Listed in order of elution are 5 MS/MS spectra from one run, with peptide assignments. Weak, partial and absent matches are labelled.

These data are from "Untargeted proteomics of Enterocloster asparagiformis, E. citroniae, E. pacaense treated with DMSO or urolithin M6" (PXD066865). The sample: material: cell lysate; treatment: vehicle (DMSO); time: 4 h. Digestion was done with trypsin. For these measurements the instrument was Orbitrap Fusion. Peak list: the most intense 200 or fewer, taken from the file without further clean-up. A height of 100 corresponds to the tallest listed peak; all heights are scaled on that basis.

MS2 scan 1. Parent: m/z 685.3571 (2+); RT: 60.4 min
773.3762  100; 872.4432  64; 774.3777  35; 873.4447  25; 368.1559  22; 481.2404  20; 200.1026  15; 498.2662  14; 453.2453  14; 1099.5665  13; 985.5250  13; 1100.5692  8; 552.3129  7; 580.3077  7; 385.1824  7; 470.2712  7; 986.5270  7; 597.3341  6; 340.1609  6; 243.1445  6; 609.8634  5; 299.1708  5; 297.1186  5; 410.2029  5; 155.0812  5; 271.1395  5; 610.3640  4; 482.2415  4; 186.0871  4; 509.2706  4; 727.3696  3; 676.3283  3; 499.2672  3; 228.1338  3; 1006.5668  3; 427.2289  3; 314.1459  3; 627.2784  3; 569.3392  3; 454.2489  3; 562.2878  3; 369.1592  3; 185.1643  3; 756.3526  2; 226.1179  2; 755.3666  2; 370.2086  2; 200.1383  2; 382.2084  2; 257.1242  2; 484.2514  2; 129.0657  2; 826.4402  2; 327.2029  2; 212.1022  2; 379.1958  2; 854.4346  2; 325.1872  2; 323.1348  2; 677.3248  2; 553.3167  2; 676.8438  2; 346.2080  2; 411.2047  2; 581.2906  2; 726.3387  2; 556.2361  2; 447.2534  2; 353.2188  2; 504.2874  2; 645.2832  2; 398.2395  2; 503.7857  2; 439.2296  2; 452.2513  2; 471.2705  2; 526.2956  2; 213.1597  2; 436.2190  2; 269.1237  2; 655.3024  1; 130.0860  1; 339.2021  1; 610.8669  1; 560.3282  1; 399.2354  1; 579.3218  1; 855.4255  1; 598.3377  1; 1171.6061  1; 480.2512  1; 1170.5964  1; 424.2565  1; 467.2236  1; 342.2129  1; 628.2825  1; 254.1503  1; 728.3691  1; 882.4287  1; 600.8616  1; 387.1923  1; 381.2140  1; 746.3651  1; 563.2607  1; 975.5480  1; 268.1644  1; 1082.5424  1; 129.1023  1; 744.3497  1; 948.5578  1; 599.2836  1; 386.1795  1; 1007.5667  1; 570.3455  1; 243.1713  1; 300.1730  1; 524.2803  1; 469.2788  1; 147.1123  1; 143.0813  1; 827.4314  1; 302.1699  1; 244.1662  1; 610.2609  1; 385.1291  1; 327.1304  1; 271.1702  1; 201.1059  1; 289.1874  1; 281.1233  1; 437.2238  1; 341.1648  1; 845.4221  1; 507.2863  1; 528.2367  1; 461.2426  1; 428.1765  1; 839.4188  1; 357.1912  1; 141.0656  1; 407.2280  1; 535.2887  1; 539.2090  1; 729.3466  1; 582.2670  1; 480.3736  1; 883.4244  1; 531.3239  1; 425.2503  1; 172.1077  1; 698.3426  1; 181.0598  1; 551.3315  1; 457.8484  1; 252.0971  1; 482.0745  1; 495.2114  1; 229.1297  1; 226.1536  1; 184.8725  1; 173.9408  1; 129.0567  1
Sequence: AGAANIVPNS[Formyl]TGAAK, 0.85
Theoretical neutral mass: 1368.6997 Da
Mass error: -0.1 ppm
Observed mass: 1368.700 Da
Fragment matches: 147.1123 y1 +K, 289.1874 y3 +AA, 346.2080 y4 +G, 447.2534 y5 +T, 562.2878 y6 +S[Formyl], 676.3283 y7 +N, 773.3762 y8 +P, 387.1923 y8++, 872.4432 y9 +V, 985.5250 y10 +I, 1099.5665 y11 +N, 129.0657 b2 +AG, 200.1026 b3 +A, 271.1395 b4 +A, 385.1824 b5 +N, 498.2662 b6 +I, 597.3341 b7 +V, 129.1023 y1-H2O, 130.0860 y1-NH3, 200.1383 y2-H2O, 755.3666 y8-H2O, 756.3526 y8-NH3, 854.4346 y9-H2O, 855.4255 y9-NH3, 1082.5424 y11-NH3, 368.1559 b5-NH3, 480.2512 b6-H2O, 481.2404 b6-NH3, 579.3218 b7-H2O, 580.3077 b7-NH3, 172.1077 a3, 243.1445 a4, 470.2712 a6, 569.3392 a7, 676.8438 precursor-NH3++, 143.0813 int(AA), 185.1643 int(IV-CO), 186.0871 int(AN), 212.1022 int(PN), 213.1597 int(IV), 228.1338 int(NI), 257.1242 int(AAN), 299.1708 int(ANI), 314.1459 int(GAAN), 327.1304 int(PNS[Formyl]), 327.2029 int(NIV), 370.2086 int(AANI), 398.2395 int(ANIV), 424.2565 int(NIVP), 428.1765 int(PNS[Formyl]T), 556.2361 int(PNS[Formyl]TGA), 201.1059 b3 iso1, 300.1730 int(ANI) iso1, 369.1592 b5-NH3 iso1, 471.2705 a6 iso1, 482.2415 b6-NH3 iso1, 499.2672 b6 iso1, 570.3455 a7 iso1, 598.3377 b7 iso1, 774.3777 y8 iso1, 873.4447 y9 iso1, 986.5270 y10 iso1, 1100.5692 y11 iso1

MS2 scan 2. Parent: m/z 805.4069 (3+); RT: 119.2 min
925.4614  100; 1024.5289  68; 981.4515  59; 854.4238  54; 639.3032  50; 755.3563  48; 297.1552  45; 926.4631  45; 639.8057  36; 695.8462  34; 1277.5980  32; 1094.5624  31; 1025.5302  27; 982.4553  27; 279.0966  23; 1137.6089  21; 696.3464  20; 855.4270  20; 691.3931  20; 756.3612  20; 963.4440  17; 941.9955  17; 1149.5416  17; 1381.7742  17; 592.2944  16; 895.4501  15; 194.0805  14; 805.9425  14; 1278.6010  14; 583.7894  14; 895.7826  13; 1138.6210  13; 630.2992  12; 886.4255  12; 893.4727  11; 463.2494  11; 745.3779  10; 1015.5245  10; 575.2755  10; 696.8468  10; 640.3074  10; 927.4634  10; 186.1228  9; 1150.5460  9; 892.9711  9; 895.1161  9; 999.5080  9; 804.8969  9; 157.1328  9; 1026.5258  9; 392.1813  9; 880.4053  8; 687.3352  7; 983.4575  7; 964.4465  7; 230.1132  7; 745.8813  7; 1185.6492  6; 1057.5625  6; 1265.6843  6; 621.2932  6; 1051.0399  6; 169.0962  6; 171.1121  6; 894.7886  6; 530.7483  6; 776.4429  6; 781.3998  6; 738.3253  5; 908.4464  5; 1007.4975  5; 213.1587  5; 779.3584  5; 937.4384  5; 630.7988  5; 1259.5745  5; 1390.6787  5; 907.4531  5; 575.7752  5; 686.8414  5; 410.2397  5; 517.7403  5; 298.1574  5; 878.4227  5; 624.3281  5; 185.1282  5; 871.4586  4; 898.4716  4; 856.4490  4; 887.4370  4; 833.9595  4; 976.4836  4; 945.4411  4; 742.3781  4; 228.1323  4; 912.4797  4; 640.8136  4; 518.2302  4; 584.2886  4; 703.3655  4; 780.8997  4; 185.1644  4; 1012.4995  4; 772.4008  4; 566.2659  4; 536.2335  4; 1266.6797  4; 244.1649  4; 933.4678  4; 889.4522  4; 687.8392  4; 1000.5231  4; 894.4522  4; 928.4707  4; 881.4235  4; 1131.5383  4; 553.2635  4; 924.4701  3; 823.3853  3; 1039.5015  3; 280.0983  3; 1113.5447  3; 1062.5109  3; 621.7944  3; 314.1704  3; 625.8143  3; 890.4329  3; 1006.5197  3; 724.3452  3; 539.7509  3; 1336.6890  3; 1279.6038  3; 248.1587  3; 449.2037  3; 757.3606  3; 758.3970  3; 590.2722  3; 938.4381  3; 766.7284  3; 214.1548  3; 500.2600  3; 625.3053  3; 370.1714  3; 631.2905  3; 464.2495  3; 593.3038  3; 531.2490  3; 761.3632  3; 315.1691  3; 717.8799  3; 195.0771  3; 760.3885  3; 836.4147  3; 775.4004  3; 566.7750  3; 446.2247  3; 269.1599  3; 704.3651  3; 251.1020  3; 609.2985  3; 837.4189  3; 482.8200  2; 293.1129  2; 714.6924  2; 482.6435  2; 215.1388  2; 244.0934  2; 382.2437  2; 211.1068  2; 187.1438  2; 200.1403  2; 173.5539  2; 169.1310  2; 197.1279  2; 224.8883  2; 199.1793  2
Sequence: no confident match
Observed mass: 2413.199 Da

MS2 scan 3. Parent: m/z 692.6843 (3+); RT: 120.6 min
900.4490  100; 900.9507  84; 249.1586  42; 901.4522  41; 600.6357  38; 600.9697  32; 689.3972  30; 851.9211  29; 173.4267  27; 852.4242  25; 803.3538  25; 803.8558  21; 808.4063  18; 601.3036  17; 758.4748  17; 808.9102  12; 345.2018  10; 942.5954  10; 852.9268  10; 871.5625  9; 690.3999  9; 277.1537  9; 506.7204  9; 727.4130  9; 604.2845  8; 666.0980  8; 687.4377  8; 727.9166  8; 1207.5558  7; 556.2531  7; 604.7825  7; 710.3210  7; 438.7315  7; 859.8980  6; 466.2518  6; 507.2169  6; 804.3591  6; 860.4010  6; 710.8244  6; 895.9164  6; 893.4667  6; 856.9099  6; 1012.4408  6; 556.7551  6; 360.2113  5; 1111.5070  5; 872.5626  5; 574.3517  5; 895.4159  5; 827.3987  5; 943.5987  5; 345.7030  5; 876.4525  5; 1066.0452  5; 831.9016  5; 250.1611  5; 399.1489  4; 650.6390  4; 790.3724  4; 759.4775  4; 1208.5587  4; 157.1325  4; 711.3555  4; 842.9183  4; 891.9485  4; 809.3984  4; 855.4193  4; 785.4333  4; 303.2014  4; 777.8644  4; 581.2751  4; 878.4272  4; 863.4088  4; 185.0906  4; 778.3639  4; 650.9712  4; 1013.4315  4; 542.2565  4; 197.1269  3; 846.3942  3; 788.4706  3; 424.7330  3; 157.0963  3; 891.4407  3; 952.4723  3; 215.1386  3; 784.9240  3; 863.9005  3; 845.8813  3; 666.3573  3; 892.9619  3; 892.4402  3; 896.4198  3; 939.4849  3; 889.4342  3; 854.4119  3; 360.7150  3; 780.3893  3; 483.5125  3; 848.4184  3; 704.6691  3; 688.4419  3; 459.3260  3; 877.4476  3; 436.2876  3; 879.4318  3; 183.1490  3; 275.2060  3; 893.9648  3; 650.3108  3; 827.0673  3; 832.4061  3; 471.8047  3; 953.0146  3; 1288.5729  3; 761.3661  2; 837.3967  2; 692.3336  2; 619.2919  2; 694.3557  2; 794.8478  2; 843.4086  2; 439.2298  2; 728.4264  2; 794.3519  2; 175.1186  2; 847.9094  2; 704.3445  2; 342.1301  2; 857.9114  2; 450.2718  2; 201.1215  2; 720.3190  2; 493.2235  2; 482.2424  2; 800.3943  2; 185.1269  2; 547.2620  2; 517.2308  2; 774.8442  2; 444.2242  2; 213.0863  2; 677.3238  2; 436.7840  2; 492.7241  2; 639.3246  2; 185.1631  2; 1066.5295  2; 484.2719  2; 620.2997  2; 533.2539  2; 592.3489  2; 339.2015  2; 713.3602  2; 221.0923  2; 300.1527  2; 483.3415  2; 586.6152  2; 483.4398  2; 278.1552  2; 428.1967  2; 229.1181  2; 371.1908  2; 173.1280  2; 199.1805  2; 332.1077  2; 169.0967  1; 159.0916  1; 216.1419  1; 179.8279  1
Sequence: YLPSGGAGTLGYEVPAAFGVK plus a sodium ion in place of a proton (+21.982 Da), site not determined, 0.40
Observed mass: 2075.031 Da
Fragment matches: 303.2014 y3 +GVK, 450.2718 y4 +F, 592.3489 y6 +AA, 689.3972 y7 +P, 345.2018 y7++, 788.4706 y8 +V, 939.4849 y9 +E[Cation:Na], 808.4063 y17++, 851.9211 y18++ +S, 900.4490 y19++ +P, 600.6357 y19+++, 277.1537 b2 +YL, 1288.5729 b13, 842.9183 y18-H2O++, 843.4086 y18-NH3++, 891.4407 y19-H2O++, 249.1586 a2, 339.2015 int(VPAA), 444.2242 int(PAAFG), 250.1611 a2 iso1, 278.1552 b2 iso1, 345.7030 y7++ iso1, 600.9697 y19+++ iso1, 601.3036 y19+++ iso2, 690.3999 y7 iso1, 808.9102 y17++ iso1, 852.4242 y18++ iso1, 852.9268 y18++ iso2, 891.9485 y19-H2O++ iso1, 900.9507 y19++ iso1, 901.4522 y19++ iso2

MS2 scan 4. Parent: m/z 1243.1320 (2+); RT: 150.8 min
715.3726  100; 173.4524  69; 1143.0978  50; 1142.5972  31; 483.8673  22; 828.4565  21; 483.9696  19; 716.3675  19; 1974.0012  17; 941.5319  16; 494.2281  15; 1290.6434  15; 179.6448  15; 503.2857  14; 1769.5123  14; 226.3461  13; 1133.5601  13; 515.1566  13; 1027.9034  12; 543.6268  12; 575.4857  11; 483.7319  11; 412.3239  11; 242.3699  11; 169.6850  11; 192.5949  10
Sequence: SNPGGVLN[Deamidated]GAVDIADYLLPDNLTR, 0.90
Theoretical neutral mass: 2484.2496 Da
Mass error: -0.1 ppm
From protein: Peptidase, S41 family (CLOSTASPAR_02614, C0D033)
Observed mass: 2484.249 Da
Fragment matches: 503.2857 y4, 715.3726 y6 +PD, 828.4565 y7 +L, 941.5319 y8 +L, 1290.6434 y11 +ADY, 1974.0012 y18, 1142.5972 y22++, 1133.5601 y22-H2O++, 494.2281 b6-H2O, 1143.0978 y22++ iso1

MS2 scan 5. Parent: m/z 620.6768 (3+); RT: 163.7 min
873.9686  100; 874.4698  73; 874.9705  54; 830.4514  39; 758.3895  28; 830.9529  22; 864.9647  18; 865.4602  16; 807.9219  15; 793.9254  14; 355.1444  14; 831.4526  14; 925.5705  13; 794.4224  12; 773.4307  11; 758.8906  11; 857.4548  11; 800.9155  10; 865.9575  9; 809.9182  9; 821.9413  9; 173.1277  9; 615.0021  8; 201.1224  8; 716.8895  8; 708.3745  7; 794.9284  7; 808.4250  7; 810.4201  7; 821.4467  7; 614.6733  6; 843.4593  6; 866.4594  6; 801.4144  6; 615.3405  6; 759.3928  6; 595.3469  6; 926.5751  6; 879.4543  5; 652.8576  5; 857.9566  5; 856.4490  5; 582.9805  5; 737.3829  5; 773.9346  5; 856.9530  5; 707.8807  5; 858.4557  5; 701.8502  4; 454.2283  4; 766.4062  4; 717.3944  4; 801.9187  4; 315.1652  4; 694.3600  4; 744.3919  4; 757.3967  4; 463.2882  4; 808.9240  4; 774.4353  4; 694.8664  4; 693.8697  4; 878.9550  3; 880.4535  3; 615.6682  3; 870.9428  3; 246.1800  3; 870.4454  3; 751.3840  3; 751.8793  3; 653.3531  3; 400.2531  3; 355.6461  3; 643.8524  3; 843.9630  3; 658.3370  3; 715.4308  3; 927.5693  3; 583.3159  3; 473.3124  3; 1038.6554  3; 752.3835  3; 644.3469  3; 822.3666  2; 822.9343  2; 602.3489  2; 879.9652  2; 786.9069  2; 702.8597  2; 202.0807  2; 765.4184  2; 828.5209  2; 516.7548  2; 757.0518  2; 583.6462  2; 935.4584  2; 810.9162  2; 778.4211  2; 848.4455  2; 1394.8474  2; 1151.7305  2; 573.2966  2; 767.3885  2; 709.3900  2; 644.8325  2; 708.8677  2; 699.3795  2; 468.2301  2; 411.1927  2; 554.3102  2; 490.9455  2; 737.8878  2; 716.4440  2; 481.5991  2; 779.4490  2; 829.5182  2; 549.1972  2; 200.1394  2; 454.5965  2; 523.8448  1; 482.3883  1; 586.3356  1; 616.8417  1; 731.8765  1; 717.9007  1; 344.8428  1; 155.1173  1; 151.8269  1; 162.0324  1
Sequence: ISNIQDLLPLLEQVVK with a calcium ion in place of two protons (+37.947 Da); the site is not settled, 0.90
From protein: Chaperonin GroEL (groL, A0A3E2VRF1)
Observed mass: 1859.009 Da
Fragment matches: 246.1800 y2 +VK, 173.1277 y3++ +V, 473.3124 y4 +Q, 602.3489 y5 +E, 715.4308 y6 +L, 828.5209 y7 +L, 925.5705 y8 +P, 463.2882 y8++, 1038.6554 y9 +L, 1151.7305 y10 +L, 652.8576 y11++ +D[Cation:Ca], 716.8895 y12++ +Q, 773.4307 y13++ +I, 830.4514 y14++ +N, 873.9686 y15++ +S, 582.9805 y15+++, 201.1224 b2 +IS, 315.1652 b3 +N, 822.3666 b7, 935.4584 b8 +L, 643.8524 y11-H2O++, 707.8807 y12-H2O++, 708.3745 y12-NH3++, 821.4467 y14-H2O++, 821.9413 y14-NH3++, 864.9647 y15-H2O++, 614.6733 precursor-H2O+++, 615.0021 precursor-NH3+++, 202.0807 int(SN), 583.3159 y15+++ iso1, 583.6462 y15+++ iso2, 615.3405 precursor-NH3+++ iso1, 653.3531 y11++ iso1, 717.3944 y12++ iso1, 717.9007 y12++ iso2, 773.9346 y13++ iso1, 774.4353 y13++ iso2, 829.5182 y7 iso1, 830.9529 y14++ iso1, 831.4526 y14++ iso2, 865.4602 y15-H2O++ iso1, 865.9575 y15-H2O++ iso2, 866.4594 y15-H2O++ iso3, 874.4698 y15++ iso1, 874.9705 y15++ iso2, 926.5751 y8 iso1